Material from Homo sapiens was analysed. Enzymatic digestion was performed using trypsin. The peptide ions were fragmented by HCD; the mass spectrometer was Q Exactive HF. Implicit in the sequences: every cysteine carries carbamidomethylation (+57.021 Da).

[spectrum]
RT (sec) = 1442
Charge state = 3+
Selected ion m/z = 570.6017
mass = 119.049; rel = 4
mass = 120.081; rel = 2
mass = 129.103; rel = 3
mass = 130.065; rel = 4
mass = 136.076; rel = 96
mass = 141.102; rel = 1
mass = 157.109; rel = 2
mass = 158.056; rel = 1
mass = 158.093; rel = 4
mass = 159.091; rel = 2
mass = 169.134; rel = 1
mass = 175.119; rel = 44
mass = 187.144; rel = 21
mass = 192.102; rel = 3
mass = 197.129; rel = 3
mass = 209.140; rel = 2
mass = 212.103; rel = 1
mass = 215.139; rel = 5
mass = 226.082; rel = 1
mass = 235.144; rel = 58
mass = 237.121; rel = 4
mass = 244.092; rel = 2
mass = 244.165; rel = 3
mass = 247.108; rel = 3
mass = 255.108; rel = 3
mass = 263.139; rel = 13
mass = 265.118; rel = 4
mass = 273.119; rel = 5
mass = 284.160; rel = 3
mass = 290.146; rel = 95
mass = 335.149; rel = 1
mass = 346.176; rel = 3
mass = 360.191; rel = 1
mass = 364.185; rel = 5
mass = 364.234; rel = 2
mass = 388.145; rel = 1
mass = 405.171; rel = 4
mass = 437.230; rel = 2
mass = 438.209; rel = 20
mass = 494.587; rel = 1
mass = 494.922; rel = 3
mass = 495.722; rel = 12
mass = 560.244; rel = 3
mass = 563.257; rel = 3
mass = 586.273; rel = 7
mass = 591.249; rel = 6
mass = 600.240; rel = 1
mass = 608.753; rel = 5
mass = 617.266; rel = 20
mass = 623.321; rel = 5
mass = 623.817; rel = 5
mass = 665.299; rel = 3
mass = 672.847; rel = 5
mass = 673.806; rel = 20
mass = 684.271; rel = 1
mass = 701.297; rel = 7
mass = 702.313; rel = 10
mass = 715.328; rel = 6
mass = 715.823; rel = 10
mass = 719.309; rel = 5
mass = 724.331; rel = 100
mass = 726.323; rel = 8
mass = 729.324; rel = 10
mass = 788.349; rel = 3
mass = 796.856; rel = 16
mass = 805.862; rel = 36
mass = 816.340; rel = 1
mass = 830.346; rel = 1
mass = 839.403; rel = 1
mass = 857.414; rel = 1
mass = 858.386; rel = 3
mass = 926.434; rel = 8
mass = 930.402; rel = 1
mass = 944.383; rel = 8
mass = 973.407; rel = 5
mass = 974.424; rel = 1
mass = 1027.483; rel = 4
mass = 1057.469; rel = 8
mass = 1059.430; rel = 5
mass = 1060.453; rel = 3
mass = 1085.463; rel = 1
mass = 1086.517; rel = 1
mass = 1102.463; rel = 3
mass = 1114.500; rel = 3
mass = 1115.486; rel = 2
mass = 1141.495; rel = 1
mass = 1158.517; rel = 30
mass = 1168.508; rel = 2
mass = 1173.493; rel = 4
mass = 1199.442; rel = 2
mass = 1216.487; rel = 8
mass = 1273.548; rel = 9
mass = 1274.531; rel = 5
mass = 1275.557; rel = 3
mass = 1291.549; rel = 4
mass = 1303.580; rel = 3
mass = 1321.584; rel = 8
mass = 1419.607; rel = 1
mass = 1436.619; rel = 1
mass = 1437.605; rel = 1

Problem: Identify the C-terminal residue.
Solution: R (arginine).

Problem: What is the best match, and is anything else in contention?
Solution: {"VYTLNEDRQWDDR": 0.99}

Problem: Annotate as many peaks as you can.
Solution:
- 724.331: y11++
- 136.076: Y immonium
- 290.146: y2
- 235.144: a2
- 175.119: y1
- 805.862: y12++
- 187.144: int. TL-CO
- 673.806: y10++
- 617.266: y9++
- 438.209: y6++
- 796.856: y12-H2O++
- 263.139: b2
- 495.722: y7++
- 702.313: b11-NH3++
- 715.823: y11-NH3++
- 1216.487: y9-NH3
- 586.273: int. DRQW
- 701.297: y5-H2O
- 715.328: y11-H2O++
- 591.249: y4
- 273.119: y2-NH3
- 719.309: y5
- 364.185: b3
- 608.753: y9-NH3++
- 973.407: y7-NH3
- 215.139: int. TL
- 265.118: int. YT
- 237.121: int. YT-CO
- 158.093: y1-NH3
- 405.171: y3
- 197.129: int. TL-H2O
- 858.386: y6-NH3
- 560.244: y8++
- 346.176: b3-H2O
- 665.299: y10-NH3++
- 247.108: int. YT-H2O
- 1102.463: y8-NH3
- 244.092: int. NE
- 159.091: W immonium
- 157.109: y1-H2O
- 388.145: y3-NH3
- 226.082: int. NE-H2O

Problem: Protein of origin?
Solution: Serine/threonine-protein phosphatase 4 regulatory subunit 3A (PPP4R3A, Q6IN85), residues 10 to 22 (other genes whose proteins hold it: 1).

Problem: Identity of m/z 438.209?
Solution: The ion y6++ accounts for m/z 438.209: the last 6 residues (RQWDDR), charge 2+.